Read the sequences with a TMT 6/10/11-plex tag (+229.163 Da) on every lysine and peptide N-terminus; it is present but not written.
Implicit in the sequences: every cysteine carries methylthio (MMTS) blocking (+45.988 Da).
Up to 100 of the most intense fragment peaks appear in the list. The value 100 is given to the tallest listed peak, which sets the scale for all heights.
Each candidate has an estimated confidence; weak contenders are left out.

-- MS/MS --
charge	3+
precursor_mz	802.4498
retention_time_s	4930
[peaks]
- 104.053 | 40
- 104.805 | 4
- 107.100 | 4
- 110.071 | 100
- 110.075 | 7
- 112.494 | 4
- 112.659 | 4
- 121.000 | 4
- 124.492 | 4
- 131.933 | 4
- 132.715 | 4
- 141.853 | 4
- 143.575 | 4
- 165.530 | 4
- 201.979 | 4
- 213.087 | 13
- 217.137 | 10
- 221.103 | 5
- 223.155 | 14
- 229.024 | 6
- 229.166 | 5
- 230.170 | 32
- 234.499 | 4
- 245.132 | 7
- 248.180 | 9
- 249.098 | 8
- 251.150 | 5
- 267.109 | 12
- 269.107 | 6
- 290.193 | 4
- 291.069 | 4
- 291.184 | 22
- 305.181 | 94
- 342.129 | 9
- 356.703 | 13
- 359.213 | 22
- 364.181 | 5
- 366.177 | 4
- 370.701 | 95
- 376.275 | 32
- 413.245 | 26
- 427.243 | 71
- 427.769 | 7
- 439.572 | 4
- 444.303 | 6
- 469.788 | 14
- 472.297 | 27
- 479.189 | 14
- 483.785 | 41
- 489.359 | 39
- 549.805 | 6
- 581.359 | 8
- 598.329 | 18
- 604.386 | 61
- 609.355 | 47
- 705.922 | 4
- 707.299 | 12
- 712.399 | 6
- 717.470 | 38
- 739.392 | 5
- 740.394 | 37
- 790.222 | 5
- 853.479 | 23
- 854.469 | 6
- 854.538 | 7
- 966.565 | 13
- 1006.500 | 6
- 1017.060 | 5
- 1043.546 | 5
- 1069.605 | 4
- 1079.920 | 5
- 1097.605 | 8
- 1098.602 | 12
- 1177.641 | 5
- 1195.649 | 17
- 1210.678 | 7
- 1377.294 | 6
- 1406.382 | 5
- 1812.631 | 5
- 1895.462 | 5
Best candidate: ELHMIIMLPDEHIDLK
Match confidence: 0.99
Matched intensity: 81%
Bond coverage: 14 of 15
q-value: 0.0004
Protein match: Serpin B6 (SERPINB6, A0A5F9DGV9)
Location: 456-471
Species: Oryctolagus cuniculus
Precursor neutral mass: 2404.328 Da
Fragment ions: 110.071 is imm. H, 370.701 is b4(2+), 305.181 is b3(2+), 427.243 is b5(2+), 604.386 is y3, 609.355 is b3, 483.785 is b6(2+), 104.053 is imm. M, 489.359 is y2, 717.470 is y4, 740.394 is b4, 230.170 is whole tag, 376.275 is y1, 472.297 is b2, 853.479 is b5, 359.213 is b1, 598.329 is y8(2+), 1195.649 is y8, 479.189 is int(PDEH), 223.155 is int(LH-CO), 966.565 is b6, 213.087 is int(PD), 267.109 is int(EH), 1098.602 is y7, 707.299 is int(PDEHID), 217.137 is int(MI-CO), 342.129 is int(PDE), 581.359 is a3, 1097.605 is b7, 249.098 is int(EH-H2O), 245.132 is int(MI), 427.769 is y5(2+), 1210.678 is b8, 269.107 is int(HM), 549.805 is y7(2+), 712.399 is a4, 444.303 is a2, 1177.641 is y8-H2O, 251.150 is int(LH), 1069.605 is a7, 366.177 is int(HID)

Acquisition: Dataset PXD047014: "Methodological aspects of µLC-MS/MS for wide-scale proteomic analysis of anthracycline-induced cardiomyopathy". Taxon: Oryctolagus cuniculus. Proteins were proteolysed with trypsin. The mass spectrometer used was Q Exactive, with HCD as the fragmentation method.